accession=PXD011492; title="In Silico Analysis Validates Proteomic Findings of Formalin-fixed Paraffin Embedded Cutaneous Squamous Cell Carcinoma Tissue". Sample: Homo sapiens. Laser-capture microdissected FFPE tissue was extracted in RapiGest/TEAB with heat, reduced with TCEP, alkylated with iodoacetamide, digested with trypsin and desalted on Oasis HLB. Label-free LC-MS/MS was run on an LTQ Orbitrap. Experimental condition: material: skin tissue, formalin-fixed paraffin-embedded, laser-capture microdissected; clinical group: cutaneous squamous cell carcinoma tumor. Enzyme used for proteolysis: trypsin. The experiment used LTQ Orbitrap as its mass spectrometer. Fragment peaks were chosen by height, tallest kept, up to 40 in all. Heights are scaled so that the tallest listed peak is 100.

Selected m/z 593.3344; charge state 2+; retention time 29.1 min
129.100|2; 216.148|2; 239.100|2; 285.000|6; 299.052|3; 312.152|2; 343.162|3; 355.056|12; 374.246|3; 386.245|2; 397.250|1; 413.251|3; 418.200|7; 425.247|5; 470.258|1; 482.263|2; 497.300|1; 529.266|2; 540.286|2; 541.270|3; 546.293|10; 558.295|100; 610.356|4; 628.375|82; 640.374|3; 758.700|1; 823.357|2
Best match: no peptide assigned
Measured neutral mass: 1184.654 Da